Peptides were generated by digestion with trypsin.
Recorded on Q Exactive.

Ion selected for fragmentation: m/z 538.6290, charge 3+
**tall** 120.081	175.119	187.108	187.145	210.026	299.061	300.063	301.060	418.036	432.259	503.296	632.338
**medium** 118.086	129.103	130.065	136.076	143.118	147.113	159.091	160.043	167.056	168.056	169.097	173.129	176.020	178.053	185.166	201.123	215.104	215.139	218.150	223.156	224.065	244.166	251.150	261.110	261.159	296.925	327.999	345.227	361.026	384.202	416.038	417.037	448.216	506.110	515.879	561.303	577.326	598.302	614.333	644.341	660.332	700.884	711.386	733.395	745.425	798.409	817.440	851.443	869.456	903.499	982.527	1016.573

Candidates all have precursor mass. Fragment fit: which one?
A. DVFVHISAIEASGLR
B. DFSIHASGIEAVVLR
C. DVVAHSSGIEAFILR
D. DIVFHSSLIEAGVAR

The answer is A. Tally of matched b and y ions: 13 for A, 1 for B, 3 for C and 2 for D.

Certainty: very high, 99%
Fragment assignments: 175.12 = y1 | 345.23 = y3 | 432.26 = y4 | 503.30 = y5 | 632.34 = y6 | 745.43 = y7 | 903.50 = y9 | 1016.57 = y10 | 577.33 = y11^2 | 215.10 = b2 | 598.30 = b5 | 711.39 = b6 | 869.46 = b8 | 614.33 = y6-18 | 851.44 = b8-18 | 187.11 = a2 | 173.13 = internal IS-28 | 201.12 = internal IS | 223.16 = internal HI-28 | 251.15 = internal HI | 384.20 = internal FVH | 120.08 = imm(F)